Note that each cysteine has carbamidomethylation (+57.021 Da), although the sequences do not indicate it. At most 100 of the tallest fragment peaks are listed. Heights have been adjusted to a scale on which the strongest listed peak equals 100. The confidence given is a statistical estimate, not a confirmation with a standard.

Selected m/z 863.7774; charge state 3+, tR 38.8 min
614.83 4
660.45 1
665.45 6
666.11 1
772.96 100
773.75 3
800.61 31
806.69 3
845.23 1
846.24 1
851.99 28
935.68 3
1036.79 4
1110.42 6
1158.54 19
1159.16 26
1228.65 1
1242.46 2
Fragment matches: y6 at 660.45, y11 at 1228.65, y11^2 at 614.83, y12^2 +T at 665.45, y17^2 at 935.68, y18^2 +W(ox) at 1036.79, y19^2 +F at 1110.42, y20^2 +P at 1158.54, y20^3 at 772.96, y21^3 +T at 806.69, y21-H2O^3 at 800.61
Matches:
1. DGTPFW(ox)NLLTVTPIKDDQGNTIK (confidence 0.35)
2. something unlisted (confidence 0.65)

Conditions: The biological source of the sample is Arabidopsis thaliana. The protease here was trypsin. The mass spectrometer used was LTQ Orbitrap, with CID as the fragmentation method. Fragments were measured at unit resolution, so match them within 0.5 m/z.